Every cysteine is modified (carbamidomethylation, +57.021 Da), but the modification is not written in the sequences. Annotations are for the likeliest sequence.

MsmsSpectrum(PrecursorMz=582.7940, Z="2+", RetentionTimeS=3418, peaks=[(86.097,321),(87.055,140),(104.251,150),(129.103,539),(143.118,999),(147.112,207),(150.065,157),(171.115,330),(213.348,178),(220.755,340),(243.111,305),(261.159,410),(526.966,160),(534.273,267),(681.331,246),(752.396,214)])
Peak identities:
y1: 147.112
y2: 261.159
y4: 534.273
b2: 171.115
y1-H2O: 129.103
a2: 143.118
internal-NQ: 243.111
Imm-N: 87.055
Candidate sequences:
1. AVNQAFSWNK, probability 0.99
Theoretical neutral mass: 1163.5724 Da
Bonds covered: 4 of 9
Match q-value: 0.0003
From protein: Diaminopimelate decarboxylase (lysA, A0A0H2ZPJ5)
Species: Streptococcus pneumoniae
Observed mass: 1163.573 Da
Order not shown by the fragments: A1-V2, N3-F6, S7-W8

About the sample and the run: Species listed for the study: Streptococcus pneumoniae TIGR4 and Streptococcus pneumoniae D39. The proteins were cleaved with trypsin. The peptides were measured on Q Exactive HF.